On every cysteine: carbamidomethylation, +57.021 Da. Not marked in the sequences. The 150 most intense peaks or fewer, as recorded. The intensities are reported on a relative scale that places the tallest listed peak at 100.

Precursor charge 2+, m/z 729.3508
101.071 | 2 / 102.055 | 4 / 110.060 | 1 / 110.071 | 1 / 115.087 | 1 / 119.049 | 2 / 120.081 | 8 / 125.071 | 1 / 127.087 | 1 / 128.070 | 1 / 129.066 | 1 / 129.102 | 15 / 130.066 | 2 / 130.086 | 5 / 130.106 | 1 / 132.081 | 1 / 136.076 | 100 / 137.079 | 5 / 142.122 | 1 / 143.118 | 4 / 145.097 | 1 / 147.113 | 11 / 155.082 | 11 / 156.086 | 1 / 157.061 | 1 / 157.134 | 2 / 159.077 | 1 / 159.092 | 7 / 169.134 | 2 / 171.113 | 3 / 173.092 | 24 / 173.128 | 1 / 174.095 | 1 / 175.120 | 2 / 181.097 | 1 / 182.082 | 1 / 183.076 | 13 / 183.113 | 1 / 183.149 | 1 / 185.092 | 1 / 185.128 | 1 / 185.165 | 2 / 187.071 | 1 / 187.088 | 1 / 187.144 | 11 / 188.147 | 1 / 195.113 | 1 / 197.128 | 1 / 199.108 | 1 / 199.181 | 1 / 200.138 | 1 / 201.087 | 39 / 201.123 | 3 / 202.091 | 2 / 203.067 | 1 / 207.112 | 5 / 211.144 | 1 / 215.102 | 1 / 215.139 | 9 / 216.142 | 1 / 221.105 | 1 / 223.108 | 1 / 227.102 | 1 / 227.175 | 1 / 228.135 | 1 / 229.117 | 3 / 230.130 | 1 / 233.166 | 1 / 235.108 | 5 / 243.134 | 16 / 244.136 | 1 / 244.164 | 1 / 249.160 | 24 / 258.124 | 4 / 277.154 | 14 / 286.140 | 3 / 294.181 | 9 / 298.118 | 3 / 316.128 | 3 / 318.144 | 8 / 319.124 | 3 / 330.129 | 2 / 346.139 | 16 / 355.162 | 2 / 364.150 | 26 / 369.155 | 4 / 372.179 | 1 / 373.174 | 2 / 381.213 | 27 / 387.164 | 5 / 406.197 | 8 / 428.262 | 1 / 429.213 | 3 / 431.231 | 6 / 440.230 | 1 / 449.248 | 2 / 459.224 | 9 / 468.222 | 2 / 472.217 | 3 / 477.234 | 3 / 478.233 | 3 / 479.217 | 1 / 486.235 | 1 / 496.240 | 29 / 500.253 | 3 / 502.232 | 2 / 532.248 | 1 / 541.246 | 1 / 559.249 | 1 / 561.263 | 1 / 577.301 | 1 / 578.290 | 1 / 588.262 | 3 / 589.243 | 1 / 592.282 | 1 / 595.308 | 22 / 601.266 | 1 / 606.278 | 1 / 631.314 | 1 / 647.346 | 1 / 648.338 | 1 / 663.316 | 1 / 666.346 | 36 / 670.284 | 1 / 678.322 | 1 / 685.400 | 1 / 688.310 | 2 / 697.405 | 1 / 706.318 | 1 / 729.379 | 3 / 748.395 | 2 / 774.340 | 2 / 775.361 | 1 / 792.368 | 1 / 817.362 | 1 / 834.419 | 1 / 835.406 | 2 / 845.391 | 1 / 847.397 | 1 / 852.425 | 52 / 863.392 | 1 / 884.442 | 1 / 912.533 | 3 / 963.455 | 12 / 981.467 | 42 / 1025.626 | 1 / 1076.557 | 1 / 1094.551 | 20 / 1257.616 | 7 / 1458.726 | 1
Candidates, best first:
1. EAYLEWAVDSFK	0.99
Modified residues: none
Chemical formula: C69H96N14O21
Error: -0.3 ppm
Intensity explained: 82%
Backbone bonds with an ion: 10 of 11
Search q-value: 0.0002
From protein: 5-methyltetrahydropteroyltriglutamate--homocysteine S-methyltransferase (BJF96_g7492, A0A2J8FR33)
Position in protein: 626-637
Species: Verticillium dahliae
Observed mass: 1456.687 Da
Residues whose order the peaks leave open: E1-A2
Ion assignments: 102.055 a1, 120.081 imm(F), 129.102 y1-H2O, 130.086 y1-NH3, 130.106 y1-H2O isotope, 136.076 imm(Y), 137.079 imm(Y) isotope, 143.118 int. AV-CO, 147.113 y1, 159.092 imm(W), 171.113 int. AV, 173.092 a2, 174.095 a2 isotope, 183.076 b2-H2O, 201.087 b2, 202.091 b2 isotope, 203.067 int. DS, 207.112 int. AY-CO, 215.102 int. VD, 215.139 int. LE-CO, 216.142 int. LE-CO isotope, 230.130 int. WA-CO, 235.108 int. AY, 243.134 int. LE, 244.136 int. LE isotope, 258.124 int. WA, 277.154 y2-NH3, 286.140 int. AVD, 294.181 y2, 298.118 int. EW-H2O, 316.128 int. EW, 346.139 b3-H2O, 364.150 b3, 369.155 int. EWA-H2O, 373.174 int. AVDS, 381.213 y3, 387.164 int. EWA, 406.197 int. YLE, 429.213 int. LEW, 459.224 b4-H2O, 472.217 int. WAVD, 477.234 b4, 478.233 y4-H2O, 479.217 y4-NH3, 486.235 int. EWAV, 496.240 y4, 500.253 int. LEWA, 577.301 y5-H2O, 588.262 b5-H2O, 595.308 y5, 606.278 b5, 648.338 y6-H2O, 666.346 y6, 774.340 b6-H2O, 834.419 y7-H2O, 835.406 y7-NH3, 852.425 y7, 863.392 b7, 963.455 y8-H2O, 981.467 y8, 1094.551 y9, 1257.616 y10

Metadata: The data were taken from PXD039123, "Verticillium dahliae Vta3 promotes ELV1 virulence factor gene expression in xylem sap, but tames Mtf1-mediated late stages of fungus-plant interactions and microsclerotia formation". The sample analysed here came from Verticillium dahliae JR2. The study examines how the transcription factor Vta3 of the tomato wilt fungus Verticillium dahliae controls virulence genes and the regulator Mtf1. For proteomics, GFP-Trap pull-downs from the wild type, a free-GFP strain and a Vta3-GFP strain tested whether Mtf1 co-purifies with Vta3. Conditions of this sample: strain: JR2; material: mycelium; medium: potato dextrose medium; time: 5 days growth; extract: GFP-Trap pull-down eluate. Proteins were subjected to digestion with trypsin. The mass spectrometer was Q Exactive HF. The software merged each recognised isotope cluster into one peak at charge 1.